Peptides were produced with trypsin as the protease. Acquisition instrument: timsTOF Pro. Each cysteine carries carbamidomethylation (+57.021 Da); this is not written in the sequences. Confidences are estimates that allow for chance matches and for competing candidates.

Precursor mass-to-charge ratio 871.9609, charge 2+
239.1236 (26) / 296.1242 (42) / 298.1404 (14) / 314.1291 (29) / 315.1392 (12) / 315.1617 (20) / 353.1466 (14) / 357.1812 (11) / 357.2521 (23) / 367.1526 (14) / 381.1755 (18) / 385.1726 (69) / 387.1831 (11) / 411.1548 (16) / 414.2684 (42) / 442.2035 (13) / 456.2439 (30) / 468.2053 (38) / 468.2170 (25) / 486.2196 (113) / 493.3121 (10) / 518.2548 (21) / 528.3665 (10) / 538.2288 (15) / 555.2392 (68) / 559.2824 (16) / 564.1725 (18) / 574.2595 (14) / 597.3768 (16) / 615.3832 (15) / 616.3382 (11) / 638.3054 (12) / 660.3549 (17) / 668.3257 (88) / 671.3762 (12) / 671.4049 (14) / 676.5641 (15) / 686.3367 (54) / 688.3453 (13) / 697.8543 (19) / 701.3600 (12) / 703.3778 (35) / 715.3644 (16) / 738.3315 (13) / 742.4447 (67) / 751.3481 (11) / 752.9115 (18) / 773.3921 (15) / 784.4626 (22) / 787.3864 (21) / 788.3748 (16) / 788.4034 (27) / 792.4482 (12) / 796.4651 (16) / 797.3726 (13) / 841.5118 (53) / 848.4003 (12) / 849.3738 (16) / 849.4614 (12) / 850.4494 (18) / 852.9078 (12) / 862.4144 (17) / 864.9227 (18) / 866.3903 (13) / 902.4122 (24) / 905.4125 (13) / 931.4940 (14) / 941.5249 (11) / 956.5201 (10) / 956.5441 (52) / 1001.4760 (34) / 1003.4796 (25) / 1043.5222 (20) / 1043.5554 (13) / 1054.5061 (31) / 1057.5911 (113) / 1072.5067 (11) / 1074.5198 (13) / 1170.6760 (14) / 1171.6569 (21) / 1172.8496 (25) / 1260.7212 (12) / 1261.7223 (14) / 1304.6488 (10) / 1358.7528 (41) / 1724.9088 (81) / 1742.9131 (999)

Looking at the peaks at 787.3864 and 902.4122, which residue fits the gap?
Between the peaks lies a gap of 115.0258, matching aspartate (D), for which the residue mass is 115.0269.

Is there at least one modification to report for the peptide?
No modification to report.

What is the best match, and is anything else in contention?
SPEATSLTDVAGSIGPLK, very high, 99%

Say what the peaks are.
357.25: y3 +PLK
414.27: y4 +G
671.40: y7 +GSI
742.44: y8 +A
841.51: y9 +V
956.54: y10 +D
1057.59: y11 +T
1170.68: y12 +L
1358.75: y14 +TS
314.13: b3 +SPE
385.17: b4 +A
486.22: b5 +T
686.34: b7 +SL
787.39: b8 +T
902.41: b9 +D
1001.48: b10 +V
1072.51: b11 +A
671.38: y14-NH3^2
296.12: b3-H2O
468.21: b5-H2O
555.24: b6-H2O
668.33: b7-H2O
1054.51: b11-H2O
1742.91: parent
298.14: internal-PEA

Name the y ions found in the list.
y3, y4, y7, y8, y9, y10, y11, y12 and y14.

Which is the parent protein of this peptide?
Probable coniferyl aldehyde dehydrogenase (calB, Q9A777), residues 68 to 85.